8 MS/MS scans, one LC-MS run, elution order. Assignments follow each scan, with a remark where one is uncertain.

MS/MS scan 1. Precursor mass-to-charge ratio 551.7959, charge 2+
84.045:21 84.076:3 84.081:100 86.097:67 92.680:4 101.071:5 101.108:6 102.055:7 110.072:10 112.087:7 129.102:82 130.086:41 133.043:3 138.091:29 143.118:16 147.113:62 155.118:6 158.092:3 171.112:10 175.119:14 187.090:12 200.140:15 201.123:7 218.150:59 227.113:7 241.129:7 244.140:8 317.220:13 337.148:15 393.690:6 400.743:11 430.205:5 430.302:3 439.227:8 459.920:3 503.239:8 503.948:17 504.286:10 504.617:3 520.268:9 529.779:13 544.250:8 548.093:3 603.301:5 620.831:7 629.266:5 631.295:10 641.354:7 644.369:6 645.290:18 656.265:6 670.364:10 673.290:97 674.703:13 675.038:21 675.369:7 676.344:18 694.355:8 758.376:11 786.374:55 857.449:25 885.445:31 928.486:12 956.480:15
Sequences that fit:
1) TRD[Carbamidomethyl]NEIVAK (55%)
2) [Carbamidomethyl]-TRDNEIVAK (20%)
3) anything else (25%)
Too few site-determining ions to place the modification firmly.
Measured neutral mass: 1101.577 Da
Peak identities (best match):
  147.11 y1
  218.15 y2
  317.22 y3
  430.30 y4
  430.21 b3
  544.25 b4
  673.29 b5
  337.15 b5(2+)
  786.37 b6
  393.69 b6(2+)
  885.45 b7
  956.48 b8
  129.10 y1-18
  130.09 y1-17
  200.14 y2-18
  201.12 y2-17
  241.13 b2-17
  656.27 b5-17
  758.38 a6
  857.45 a7
  928.49 a8
  143.12 VA-28 internal
  171.11 VA internal
  84.05 Imm-E-18
  84.08 Imm-K-17
  86.10 Imm-L/I
  101.11 Imm-K
  102.06 Imm-E
  112.09 Imm-R-17

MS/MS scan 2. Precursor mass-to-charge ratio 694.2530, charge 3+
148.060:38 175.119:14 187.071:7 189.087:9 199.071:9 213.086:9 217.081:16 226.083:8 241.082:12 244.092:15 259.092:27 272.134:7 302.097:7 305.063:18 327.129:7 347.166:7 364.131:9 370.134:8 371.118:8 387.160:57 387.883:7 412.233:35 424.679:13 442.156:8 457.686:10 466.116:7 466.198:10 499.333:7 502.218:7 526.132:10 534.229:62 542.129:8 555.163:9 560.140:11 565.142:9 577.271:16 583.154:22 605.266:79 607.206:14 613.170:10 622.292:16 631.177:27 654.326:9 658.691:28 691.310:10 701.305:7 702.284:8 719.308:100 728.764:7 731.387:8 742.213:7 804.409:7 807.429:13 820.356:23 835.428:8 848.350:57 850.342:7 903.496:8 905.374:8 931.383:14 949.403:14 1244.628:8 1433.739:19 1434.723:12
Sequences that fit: no confident match
Measured neutral mass: 2079.737 Da

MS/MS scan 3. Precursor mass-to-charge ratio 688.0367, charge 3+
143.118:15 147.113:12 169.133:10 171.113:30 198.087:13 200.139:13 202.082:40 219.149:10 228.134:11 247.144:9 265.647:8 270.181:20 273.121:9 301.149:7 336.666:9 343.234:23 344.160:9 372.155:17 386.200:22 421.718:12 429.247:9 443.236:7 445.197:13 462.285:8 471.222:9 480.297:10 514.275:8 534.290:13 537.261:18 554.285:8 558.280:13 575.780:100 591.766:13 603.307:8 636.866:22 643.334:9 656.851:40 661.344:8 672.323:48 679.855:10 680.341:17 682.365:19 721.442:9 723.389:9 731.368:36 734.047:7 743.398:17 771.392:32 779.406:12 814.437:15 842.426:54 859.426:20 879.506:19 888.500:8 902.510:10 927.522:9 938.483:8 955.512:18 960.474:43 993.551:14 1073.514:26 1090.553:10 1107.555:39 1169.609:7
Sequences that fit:
1) [Carbamyl]-RNMINVALNNGTLQHPVK (75%)
2) anything else (25%)
Measured neutral mass: 2061.088 Da
Peak identities:
  147.11 y1
  343.23 y3
  480.30 y4
  879.51 y8
  993.55 y9
  445.20 b3
  558.28 b4
  672.32 b5
  336.67 b5(2+)
  771.39 b6
  386.20 b6(2+)
  842.43 b7
  421.72 b7(2+)
  955.51 b8
  462.29 y4-18
  1090.55 y10-17
  938.48 b8-17
  743.40 a6
  814.44 a7
  927.52 a8
  682.37 precursor-17(3+)
  273.12 NGT internal

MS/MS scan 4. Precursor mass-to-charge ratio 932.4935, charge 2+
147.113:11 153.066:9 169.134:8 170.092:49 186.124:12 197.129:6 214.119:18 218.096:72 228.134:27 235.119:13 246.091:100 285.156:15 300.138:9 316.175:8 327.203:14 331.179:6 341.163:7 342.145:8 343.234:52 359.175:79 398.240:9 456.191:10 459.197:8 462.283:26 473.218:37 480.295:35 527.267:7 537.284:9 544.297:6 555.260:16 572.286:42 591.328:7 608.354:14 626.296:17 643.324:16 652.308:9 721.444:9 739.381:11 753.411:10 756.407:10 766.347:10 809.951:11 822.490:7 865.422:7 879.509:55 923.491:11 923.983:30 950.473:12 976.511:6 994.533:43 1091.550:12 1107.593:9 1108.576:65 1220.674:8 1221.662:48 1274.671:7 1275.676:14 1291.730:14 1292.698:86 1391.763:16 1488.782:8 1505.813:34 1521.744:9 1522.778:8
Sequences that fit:
1) NMINVALNN[Deamidated]GTLQHPVK (99%)
Explained intensity: 87%; Bond coverage: 14 of 16; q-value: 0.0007; Measured neutral mass: 1862.972 Da
Peak identities:
  147.11 y1
  343.23 y3
  480.30 y4
  608.35 y5
  721.44 y6
  822.49 y7
  879.51 y8
  994.53 y9
  1108.58 y10
  1221.66 y11
  1292.70 y12
  1391.76 y13
  1505.81 y14
  753.41 y14(2+)
  809.95 y15(2+)
  246.09 b2
  359.18 b3
  473.22 b4
  572.29 b5
  643.32 b6
  756.41 b7
  1521.74 b14
  462.28 y4-18
  591.33 y5-17
  976.51 y9-18
  1091.55 y10-17
  1274.67 y12-18
  1275.68 y12-17
  1488.78 y14-17
  341.16 b3-18
  342.15 b3-17
  456.19 b4-17
  555.26 b5-17
  626.30 b6-17
  739.38 b7-17
  218.10 a2
  331.18 a3
  923.49 precursor-18(2+)
  923.98 precursor-17(2+)
  169.13 PV-28 internal
  186.12 NV-28 internal
  197.13 PV internal
  214.12 NV internal
  228.13 IN internal
  235.12 HP internal
  285.16 NVA internal
  327.20 INV internal
  398.24 INVA internal

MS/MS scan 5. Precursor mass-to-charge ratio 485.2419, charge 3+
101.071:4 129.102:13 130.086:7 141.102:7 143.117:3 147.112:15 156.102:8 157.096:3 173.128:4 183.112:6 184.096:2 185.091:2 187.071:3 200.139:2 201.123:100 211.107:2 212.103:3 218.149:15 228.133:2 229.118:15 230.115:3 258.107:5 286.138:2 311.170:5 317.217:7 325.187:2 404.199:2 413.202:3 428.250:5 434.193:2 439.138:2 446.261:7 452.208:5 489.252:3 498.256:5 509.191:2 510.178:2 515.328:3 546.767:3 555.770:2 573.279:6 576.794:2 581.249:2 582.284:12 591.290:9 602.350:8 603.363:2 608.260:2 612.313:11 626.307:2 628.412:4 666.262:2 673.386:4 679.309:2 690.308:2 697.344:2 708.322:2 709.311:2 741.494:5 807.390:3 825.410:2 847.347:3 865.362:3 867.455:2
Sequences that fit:
1) DIADAVTAAGVEVAK with an aluminium ion in place of three protons (+23.958 Da); the site is not settled (90%)
Measured neutral mass: 1452.704 Da
Peak identities:
  147.11 y1
  218.15 y2
  317.22 y3
  446.26 y4
  602.35 y6
  673.39 y7
  229.12 b2
  439.14 b4
  510.18 b5
  129.10 y1-18
  130.09 y1-17
  200.14 y2-18
  428.25 y4-18
  211.11 b2-18
  201.12 a2
  157.10 GV internal
  228.13 AGV internal
  286.14 GVE internal

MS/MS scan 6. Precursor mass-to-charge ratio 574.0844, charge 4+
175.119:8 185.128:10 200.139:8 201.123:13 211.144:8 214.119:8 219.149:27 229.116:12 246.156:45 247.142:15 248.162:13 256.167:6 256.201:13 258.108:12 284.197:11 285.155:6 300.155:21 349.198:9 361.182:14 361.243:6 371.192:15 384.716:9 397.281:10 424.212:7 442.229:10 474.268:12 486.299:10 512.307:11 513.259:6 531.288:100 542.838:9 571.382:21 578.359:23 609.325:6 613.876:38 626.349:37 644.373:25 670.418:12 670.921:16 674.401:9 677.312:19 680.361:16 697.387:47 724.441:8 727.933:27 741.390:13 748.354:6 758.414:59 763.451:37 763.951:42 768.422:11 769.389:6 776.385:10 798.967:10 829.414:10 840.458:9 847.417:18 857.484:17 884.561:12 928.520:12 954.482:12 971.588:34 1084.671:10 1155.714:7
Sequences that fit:
1) K[Acetyl]LLDNAAADLAAISGQKPLITK (85%)
2) anything else (15%)
Explained intensity: 57%; Bond coverage: 16 of 21; Measured neutral mass: 2292.308 Da
Peak identities:
  248.16 y2
  361.24 y3
  571.38 y5
  884.56 y8
  971.59 y9
  486.30 y9(2+)
  1084.67 y10
  542.84 y10(2+)
  1155.71 y11
  578.36 y11(2+)
  613.88 y12(2+)
  670.42 y13(2+)
  727.93 y14(2+)
  763.45 y15(2+)
  798.97 y16(2+)
  284.20 b2
  397.28 b3
  512.31 b4
  626.35 b5
  697.39 b6
  349.20 b6(2+)
  768.42 b7
  384.72 b7(2+)
  954.48 b9
  609.33 b5-17
  680.36 b6-17
  256.20 a2
  185.13 LA internal
  201.12 IS internal
  211.14 PL internal
  214.12 AAA internal
  229.12 LD internal
  256.17 LAA internal
  258.11 AAD internal
  300.16 ADL internal
  371.19 AADL internal
  670.92 y13(2+) M+1
  763.95 y15(2+) M+1

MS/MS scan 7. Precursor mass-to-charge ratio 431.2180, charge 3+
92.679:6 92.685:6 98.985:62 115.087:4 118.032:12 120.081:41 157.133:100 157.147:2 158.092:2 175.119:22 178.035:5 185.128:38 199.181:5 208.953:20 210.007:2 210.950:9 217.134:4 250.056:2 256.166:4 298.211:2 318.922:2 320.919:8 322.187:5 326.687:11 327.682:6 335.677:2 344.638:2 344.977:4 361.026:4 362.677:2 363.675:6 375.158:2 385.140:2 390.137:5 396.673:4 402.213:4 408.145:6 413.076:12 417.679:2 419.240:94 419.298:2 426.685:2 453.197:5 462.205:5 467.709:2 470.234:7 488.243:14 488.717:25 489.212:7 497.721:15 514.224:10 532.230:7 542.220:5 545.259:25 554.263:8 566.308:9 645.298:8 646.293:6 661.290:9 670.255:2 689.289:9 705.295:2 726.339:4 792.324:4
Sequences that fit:
1) ALLAAFDFPFR, carrying an aluminium ion in place of three protons (+23.958 Da) at an undetermined site (90%)
Measured neutral mass: 1290.632 Da
Peak identities:
  175.12 y1
  322.19 y2
  419.24 y3
  566.31 y4
  705.30 y5
  426.69 y6(2+)
  462.21 y7(2+)
  497.72 y8(2+)
  554.26 y9(2+)
  185.13 b2
  298.21 b3
  726.34 b7
  158.09 y1-17
  402.21 y3-17
  344.64 y5-17(2+)
  417.68 y6-18(2+)
  453.20 y7-18(2+)
  488.72 y8-18(2+)
  489.21 y8-17(2+)
  545.26 y9-18(2+)
  157.13 a2
  256.17 LAA internal
  120.08 Imm-F

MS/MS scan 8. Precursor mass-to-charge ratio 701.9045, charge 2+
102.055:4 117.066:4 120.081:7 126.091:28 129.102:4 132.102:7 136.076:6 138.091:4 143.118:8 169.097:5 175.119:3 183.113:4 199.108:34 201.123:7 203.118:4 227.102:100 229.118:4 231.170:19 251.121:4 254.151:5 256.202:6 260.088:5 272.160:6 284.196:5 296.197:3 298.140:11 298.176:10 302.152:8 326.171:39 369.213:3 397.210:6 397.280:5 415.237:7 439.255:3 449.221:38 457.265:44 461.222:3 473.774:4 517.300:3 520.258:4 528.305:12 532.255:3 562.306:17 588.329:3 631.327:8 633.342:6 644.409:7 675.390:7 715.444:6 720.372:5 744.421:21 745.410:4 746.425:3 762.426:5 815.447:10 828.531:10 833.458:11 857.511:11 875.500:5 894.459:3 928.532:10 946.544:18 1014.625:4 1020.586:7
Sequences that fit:
1) FMK[Acetyl]IISLAPEVL (85%)
2) anything else (15%)
Explained intensity: 48%; Bond coverage: 8 of 11; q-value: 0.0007; Measured neutral mass: 1401.794 Da
Peak identities:
  132.10 y1
  231.17 y2
  457.27 y4
  528.31 y5
  449.22 b3
  562.31 b4
  675.39 b5
  762.43 b6
  875.50 b7
  946.54 b8
  473.77 b8(2+)
  439.26 y4-18
  928.53 b8-18
  251.12 a2
  254.15 SLA-18 internal
  272.16 SLA internal
  298.14 APE internal
  326.17 PEV internal
  369.21 SLAP internal
  397.21 APEV internal
  397.28 K[Acetyl]II internal
  415.24 MK[Acetyl]I internal
  102.06 Imm-E
  120.08 Imm-F
  126.09 Imm-K(ac)-17
  143.12 Imm-K(ac)

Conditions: The proteins underwent trypsin digestion. Fragment ions were generated by HCD.